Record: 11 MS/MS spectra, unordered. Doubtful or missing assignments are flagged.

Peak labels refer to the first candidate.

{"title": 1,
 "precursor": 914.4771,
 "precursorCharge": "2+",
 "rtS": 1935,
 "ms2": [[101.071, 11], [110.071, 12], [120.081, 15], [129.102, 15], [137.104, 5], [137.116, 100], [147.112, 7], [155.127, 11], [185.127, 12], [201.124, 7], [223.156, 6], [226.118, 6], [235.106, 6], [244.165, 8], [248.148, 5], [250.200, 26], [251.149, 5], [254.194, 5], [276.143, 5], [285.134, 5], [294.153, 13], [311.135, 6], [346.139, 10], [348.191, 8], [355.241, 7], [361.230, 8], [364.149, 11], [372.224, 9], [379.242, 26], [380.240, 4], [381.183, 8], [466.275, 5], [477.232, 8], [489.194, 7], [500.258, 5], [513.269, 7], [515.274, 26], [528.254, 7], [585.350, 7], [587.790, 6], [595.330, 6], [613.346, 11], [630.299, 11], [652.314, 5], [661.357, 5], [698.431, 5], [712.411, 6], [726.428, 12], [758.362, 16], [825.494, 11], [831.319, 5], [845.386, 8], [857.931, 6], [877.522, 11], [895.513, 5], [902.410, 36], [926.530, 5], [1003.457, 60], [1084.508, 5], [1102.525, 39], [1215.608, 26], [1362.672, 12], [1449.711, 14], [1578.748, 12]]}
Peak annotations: 101.071 [Imm-Q]; 120.081 [Imm-F]; 137.116 [y1-18]; 155.127 [y1]; 201.124 [VT internal]; 235.106 [SF internal]; 250.200 [b2]; 254.194 [y2]; 346.139 [ESF-18 internal]; 348.191 [SFL internal]; 355.241 [y3]; 361.230 [b3-18]; 364.149 [ESF internal]; 379.242 [b3]; 466.275 [b4]; 477.232 [ESFL internal]; 500.258 [K[+8.0142]ESF internal]; 515.274 [y4]; 585.350 [a5]; 595.330 [b5-18]; 613.346 [b5]; 630.299 [y5]; 698.431 [a6]; 726.428 [b6]; 758.362 [y6]; 825.494 [b7]; 845.386 [y7]; 857.931 [y15(2+)]; 902.410 [y8]; 926.530 [b8]; 1003.457 [y9]; 1084.508 [y10-18]; 1102.525 [y10]; 1215.608 [y11]; 1362.672 [y12]; 1449.711 [y13]; 1578.748 [y14]
Shortlist:
1) LK[+8.0142]ESFLVTGSQDC[+57.0215]TVK[+8.0142] (confidence 99%)

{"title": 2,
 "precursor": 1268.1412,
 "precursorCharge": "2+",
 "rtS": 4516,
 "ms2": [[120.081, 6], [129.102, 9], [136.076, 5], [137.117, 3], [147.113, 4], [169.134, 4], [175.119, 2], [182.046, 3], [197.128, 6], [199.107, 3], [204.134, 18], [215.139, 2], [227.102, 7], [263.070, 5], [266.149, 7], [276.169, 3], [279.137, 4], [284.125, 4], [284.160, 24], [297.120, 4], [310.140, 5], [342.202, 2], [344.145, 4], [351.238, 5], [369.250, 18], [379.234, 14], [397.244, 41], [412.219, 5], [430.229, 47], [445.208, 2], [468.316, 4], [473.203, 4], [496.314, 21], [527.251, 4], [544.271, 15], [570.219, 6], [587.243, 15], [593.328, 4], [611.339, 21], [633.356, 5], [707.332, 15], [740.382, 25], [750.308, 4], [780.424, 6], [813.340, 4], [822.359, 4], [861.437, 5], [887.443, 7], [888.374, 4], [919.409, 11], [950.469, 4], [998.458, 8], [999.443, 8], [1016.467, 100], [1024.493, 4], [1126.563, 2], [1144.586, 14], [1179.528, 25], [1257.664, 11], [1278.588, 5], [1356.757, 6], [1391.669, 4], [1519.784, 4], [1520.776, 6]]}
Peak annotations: 120.081 [Imm-F]; 129.102 [y1-18]; 136.076 [Imm-Y]; 147.113 [y1]; 169.134 [a2]; 197.128 [b2]; 199.107 [PE-28 internal]; 204.134 [y2]; 227.102 [PE internal]; 266.149 [b3-18]; 276.169 [FK internal]; 284.125 [PEG internal]; 284.160 [b3]; 310.140 [PPD internal]; 342.202 [ELV internal]; 344.145 [VDE internal]; 369.250 [a4]; 379.234 [b4-18]; 397.244 [b4]; 412.219 [y4-18]; 430.229 [y4]; 468.316 [a5]; 473.203 [YPPD internal]; 496.314 [b5]; 527.251 [y5-17]; 544.271 [y5]; 587.243 [PPDYN internal]; 593.328 [b6-18]; 611.339 [b6]; 707.332 [y6]; 740.382 [b7]; 822.359 [y7]; 887.443 [b8]; 919.409 [y8]; 998.458 [y9-18]; 999.443 [y9-17]; 1016.467 [y9]; 1126.563 [y19(2+)]; 1144.586 [b10]; 1179.528 [y10]; 1257.664 [b11]; 1278.588 [y11]; 1391.669 [y12]; 1519.784 [b13]; 1520.776 [b13 13C]
Shortlist:
1) [+26.0157]-LGSLVDEFKELVYPPDYNPEGK (confidence 90%)

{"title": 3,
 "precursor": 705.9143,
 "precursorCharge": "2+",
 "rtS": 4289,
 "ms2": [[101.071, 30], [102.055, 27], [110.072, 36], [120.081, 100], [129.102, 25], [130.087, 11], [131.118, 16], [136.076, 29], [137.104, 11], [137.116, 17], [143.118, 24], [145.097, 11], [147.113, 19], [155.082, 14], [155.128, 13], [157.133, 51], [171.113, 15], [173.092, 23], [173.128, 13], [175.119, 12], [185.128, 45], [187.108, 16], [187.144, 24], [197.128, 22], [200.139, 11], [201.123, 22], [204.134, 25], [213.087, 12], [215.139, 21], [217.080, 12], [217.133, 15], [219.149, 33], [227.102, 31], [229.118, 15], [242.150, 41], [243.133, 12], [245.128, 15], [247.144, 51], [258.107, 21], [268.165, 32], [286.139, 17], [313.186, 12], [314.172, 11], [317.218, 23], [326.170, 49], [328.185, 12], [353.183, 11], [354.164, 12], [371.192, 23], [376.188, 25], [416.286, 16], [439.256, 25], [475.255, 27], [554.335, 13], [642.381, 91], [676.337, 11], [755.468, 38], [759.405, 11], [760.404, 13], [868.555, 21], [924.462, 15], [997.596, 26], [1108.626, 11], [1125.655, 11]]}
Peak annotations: -
Shortlist: no reliable match

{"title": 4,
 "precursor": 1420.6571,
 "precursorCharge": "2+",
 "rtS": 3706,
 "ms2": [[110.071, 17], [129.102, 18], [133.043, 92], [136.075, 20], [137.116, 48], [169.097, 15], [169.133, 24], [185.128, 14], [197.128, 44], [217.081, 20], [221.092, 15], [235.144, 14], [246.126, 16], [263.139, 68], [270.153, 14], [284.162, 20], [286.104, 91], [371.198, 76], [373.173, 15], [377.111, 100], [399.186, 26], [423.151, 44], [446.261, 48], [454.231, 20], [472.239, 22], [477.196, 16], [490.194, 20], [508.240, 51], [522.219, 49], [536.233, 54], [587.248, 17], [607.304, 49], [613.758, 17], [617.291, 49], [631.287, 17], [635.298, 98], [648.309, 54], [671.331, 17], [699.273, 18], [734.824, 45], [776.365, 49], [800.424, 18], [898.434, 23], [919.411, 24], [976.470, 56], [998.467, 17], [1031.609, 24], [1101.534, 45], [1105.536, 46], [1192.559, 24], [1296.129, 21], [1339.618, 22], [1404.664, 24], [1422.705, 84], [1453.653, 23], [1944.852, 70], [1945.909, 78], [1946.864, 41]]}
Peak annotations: 133.043 [Imm-C(cam)]; 136.075 [Imm-Y]; 137.116 [y1-18]; 217.081 [b2]; 270.153 [y2]; 284.162 [PVS internal]; 371.198 [y3]; 377.111 [b3]; 472.239 [PVSST internal]; 490.194 [b4]; 587.248 [b5]; 631.287 [y5-17]; 648.309 [y5]; 776.365 [y6]; 976.470 [y8]; 1105.536 [y9]; 1192.559 [y10]; 1339.618 [y11]; 1453.653 [y12]
Shortlist:
1) TDC[+57.0215]LPVSSTAQNINFSESIQNYTDK[+8.0142] (confidence 99%)

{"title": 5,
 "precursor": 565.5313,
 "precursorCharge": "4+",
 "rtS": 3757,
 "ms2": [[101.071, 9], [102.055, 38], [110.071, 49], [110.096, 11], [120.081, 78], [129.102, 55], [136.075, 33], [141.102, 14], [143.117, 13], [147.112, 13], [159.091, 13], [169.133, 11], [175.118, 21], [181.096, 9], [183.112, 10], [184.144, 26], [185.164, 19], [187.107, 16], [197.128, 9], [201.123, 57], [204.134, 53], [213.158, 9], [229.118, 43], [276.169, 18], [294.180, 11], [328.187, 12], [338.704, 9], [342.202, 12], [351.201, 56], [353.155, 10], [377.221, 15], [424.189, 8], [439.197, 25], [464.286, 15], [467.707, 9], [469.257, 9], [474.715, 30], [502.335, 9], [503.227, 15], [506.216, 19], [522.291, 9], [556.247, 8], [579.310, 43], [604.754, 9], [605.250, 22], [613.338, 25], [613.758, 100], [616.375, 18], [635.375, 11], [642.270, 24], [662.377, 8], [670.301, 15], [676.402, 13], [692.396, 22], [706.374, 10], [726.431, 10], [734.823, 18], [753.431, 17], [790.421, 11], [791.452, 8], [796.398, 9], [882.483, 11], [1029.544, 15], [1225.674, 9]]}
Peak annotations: 102.055 [Imm-E]; 110.071 [Imm-H]; 120.081 [Imm-F]; 136.075 [Imm-Y]; 185.164 [VI-28 internal]; 187.107 [y1-17]; 201.123 [DL-28 internal]; 204.134 [y1]; 213.158 [VI internal]; 229.118 [DL internal]; 328.187 [VID internal]; 342.202 [LEV internal]; 351.201 [y2]; 353.155 [b3]; 424.189 [b4]; 439.197 [b8(2+)]; 464.286 [y3]; 474.715 [b9(2+)]; 556.247 [b10(2+)]; 579.310 [y4]; 604.754 [b11-18(2+)]; 605.250 [b11-17(2+)]; 613.758 [b11(2+)]; 670.301 [b12(2+)]; 692.396 [y5]; 734.823 [b13(2+)]
Shortlist:
1) NTHATTHNAYDLEVIDIFK[+57.0215] (confidence 35%)
2) NTHATTHNAYDLEVID[+57.0215]IFK (confidence 30%)
The site of the modification is ambiguous.

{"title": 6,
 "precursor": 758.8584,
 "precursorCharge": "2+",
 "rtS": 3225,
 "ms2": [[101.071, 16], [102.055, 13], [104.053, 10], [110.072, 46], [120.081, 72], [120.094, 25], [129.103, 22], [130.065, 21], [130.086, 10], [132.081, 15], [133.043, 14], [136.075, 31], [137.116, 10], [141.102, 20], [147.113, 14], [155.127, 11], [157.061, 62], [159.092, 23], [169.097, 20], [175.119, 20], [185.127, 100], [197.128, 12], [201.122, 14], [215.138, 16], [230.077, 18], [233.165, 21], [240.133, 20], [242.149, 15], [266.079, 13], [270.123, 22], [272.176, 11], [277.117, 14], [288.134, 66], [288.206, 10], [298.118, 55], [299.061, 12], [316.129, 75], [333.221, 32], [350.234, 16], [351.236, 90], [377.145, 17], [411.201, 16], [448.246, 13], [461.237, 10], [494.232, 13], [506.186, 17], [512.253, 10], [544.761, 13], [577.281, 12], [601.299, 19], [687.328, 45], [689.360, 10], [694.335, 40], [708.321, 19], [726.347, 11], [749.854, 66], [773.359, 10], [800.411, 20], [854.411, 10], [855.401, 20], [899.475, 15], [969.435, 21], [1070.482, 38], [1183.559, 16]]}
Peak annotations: 102.055 [a1]; 104.053 [Imm-M]; 120.081 [Imm-F]; 159.092 [Imm-W]; 185.127 [y1]; 197.128 [LT-18 internal]; 215.138 [LT internal]; 288.134 [a2]; 298.118 [b2-18]; 316.129 [b2]; 351.236 [y2]; 411.201 [b3-18]; 494.232 [y7(2+)]; 512.253 [b4-18]; 544.761 [y8(2+)]; 601.299 [y9(2+)]; 694.335 [y10(2+)]; 726.347 [y5]; 749.854 [prec-18(2+)]; 773.359 [b6-18]; 855.401 [y6-18]
Shortlist:
1) EWLTNFMEDR[+10.0083]R[+10.0083] (confidence 99%)

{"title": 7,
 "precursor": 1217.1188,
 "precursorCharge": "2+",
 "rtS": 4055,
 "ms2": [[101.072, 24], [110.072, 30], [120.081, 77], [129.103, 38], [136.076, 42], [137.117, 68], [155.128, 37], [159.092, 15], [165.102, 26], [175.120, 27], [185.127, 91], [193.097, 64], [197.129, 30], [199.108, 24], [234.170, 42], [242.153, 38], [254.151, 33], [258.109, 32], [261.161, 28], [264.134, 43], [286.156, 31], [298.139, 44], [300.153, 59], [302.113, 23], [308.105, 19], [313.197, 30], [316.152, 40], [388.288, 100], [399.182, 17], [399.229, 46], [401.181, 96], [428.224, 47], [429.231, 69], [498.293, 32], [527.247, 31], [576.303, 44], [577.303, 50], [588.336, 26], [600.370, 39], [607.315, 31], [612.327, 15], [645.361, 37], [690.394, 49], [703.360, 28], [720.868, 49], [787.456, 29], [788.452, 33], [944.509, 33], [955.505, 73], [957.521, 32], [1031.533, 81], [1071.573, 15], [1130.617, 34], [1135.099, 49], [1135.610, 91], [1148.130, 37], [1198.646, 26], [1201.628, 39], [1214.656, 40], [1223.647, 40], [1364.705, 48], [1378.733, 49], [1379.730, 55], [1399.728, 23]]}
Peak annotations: 101.072 [Imm-Q]; 120.081 [Imm-F]; 136.076 [Imm-Y]; 185.127 [y1]; 254.151 [b3-18]; 300.153 [y2]; 399.229 [y3]; 498.293 [y4]; 645.361 [y5]; 944.509 [y8]; 1031.533 [y9]; 1130.617 [y10]; 1201.628 [y11]; 1364.705 [y12]
Shortlist:
1) GTIQELGQNQYAVSGEIFVVDR[+10.0083] (confidence 90%)

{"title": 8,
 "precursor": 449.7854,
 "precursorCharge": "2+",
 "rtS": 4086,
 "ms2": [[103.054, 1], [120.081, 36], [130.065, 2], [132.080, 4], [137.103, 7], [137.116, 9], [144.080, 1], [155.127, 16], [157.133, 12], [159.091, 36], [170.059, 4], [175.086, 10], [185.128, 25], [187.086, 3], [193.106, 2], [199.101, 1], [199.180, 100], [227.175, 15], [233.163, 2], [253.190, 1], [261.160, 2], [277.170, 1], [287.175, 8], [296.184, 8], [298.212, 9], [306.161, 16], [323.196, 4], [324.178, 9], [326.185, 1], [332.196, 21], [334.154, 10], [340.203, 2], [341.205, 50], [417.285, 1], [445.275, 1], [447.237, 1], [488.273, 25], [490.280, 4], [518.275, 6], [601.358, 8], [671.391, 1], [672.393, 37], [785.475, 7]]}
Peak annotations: 120.081 [Imm-F]; 137.116 [y1-18]; 155.127 [y1]; 157.133 [IA-28 internal]; 159.091 [Imm-W]; 185.128 [IA internal]; 199.180 [a2]; 227.175 [b2]; 233.163 [LF-28 internal]; 261.160 [LF internal]; 298.212 [b3]; 306.161 [FW-28 internal]; 323.196 [y2-18]; 324.178 [y2-17]; 332.196 [ALF internal]; 334.154 [FW internal]; 341.205 [y2]; 447.237 [LFW internal]; 488.273 [y3]; 518.275 [ALFW internal]; 601.358 [y4]; 672.393 [y5]; 785.475 [y6]
Shortlist:
1) LIALFWK[+8.0142] (confidence 99%)

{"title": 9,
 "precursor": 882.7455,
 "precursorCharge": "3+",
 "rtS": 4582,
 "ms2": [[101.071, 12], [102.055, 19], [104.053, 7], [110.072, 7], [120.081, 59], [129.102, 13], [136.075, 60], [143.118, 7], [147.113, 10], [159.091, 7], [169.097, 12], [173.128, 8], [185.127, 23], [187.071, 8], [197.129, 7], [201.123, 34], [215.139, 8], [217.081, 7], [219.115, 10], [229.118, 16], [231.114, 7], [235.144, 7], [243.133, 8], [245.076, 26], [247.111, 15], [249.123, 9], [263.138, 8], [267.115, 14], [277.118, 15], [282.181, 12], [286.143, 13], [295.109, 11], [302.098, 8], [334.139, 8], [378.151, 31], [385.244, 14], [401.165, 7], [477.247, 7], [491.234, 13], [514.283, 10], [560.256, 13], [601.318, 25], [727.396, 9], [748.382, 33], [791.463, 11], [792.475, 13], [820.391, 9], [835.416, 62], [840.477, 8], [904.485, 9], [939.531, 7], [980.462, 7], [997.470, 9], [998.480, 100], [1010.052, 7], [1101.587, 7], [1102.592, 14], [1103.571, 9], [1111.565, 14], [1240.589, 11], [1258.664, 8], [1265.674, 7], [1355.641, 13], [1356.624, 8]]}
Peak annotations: 102.055 [Imm-E]; 104.053 [Imm-M]; 120.081 [Imm-F]; 136.075 [Imm-Y]; 173.128 [IS-28 internal]; 185.127 [y1]; 187.071 [EG internal]; 201.123 [IS internal]; 215.139 [LE-28 internal]; 217.081 [SE internal]; 219.115 [a2]; 229.118 [LD internal]; 231.114 [VM internal]; 243.133 [LE internal]; 245.076 [ED internal]; 247.111 [b2]; 302.098 [GED internal]; 378.151 [b3]; 385.244 [y3]; 401.165 [DGLD internal]; 491.234 [b4]; 514.283 [y4]; 560.256 [b5-18]; 601.318 [y5]; 748.382 [y6]; 820.391 [b7]; 835.416 [y7]; 980.462 [y8-18]; 998.480 [y8]; 1111.565 [y9]; 1355.641 [y11]
Shortlist:
1) M[+15.9949]VMISLEGEDGLDEIYSFSESLR[+10.0083] (confidence 70%)
2) MVM[+15.9949]ISLEGEDGLDEIYSFSESLR[+10.0083] (confidence 25%)
The site of the modification is ambiguous.

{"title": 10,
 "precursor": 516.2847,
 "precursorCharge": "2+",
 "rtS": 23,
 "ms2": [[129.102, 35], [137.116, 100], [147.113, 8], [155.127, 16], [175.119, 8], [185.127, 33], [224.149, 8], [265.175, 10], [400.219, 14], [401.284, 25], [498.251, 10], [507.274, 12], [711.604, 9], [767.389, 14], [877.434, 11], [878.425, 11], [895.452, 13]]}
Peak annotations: 137.116 [y1-18]; 155.127 [y1]; 265.175 [b2]; 507.274 [prec-18(2+)]; 767.389 [y6]; 877.434 [b7]; 878.425 [y7-17]; 895.452 [y7]
Shortlist:
1) K[+8.0142]QMSK[+8.0142]EEK[+8.0142] (confidence 80%)

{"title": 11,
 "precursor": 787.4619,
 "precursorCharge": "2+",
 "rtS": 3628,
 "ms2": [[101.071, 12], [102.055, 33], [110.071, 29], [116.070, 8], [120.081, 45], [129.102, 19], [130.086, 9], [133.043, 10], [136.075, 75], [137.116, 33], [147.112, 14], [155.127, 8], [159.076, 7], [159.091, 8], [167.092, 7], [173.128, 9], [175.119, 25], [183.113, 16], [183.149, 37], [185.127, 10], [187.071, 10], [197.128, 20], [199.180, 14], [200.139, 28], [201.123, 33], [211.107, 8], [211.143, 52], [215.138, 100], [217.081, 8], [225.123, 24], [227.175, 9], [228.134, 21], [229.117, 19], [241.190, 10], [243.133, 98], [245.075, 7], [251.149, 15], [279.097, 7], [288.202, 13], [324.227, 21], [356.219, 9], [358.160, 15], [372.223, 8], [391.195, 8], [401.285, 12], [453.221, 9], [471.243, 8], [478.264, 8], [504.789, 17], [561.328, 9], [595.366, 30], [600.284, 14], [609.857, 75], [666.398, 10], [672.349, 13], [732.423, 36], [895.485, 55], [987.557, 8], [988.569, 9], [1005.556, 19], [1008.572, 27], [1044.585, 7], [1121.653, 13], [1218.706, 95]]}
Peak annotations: 102.055 [a1]; 110.071 [Imm-H]; 136.075 [Imm-Y]; 175.119 [y1]; 183.149 [LP-28 internal]; 199.180 [LL-28 internal]; 211.143 [LP internal]; 215.138 [a2]; 225.123 [b2-18]; 227.175 [LL internal]; 243.133 [b2]; 288.202 [y2]; 324.227 [LLP internal]; 356.219 [b3]; 401.285 [y3]; 504.789 [y7(2+)]; 561.328 [y8(2+)]; 595.366 [y4]; 609.857 [y9(2+)]; 666.398 [y10(2+)]; 732.423 [y5]; 895.485 [y6]; 1008.572 [y7]; 1121.653 [y8]; 1218.706 [y9]
Shortlist:
1) ELLPLIYHH[+57.0215]LLR (confidence 75%)

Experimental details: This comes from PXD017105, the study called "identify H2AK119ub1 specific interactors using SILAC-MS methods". The sample comes from Homo sapiens. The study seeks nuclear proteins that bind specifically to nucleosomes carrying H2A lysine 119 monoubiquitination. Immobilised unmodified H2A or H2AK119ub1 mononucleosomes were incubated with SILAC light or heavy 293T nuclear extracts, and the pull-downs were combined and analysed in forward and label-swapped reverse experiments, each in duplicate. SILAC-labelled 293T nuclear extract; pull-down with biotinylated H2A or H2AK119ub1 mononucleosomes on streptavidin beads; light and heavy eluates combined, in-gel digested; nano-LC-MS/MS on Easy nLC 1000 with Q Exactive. Experimental condition: strain: HEK293T; material: nuclear extract pull-down; extract: mononucleosome pull-down, in-gel digest; bait: H2AK119ub1 mononucleosome and unmodified H2A mononucleosome mixed. The digesting enzyme was trypsin. Acquired on Q Exactive with HCD.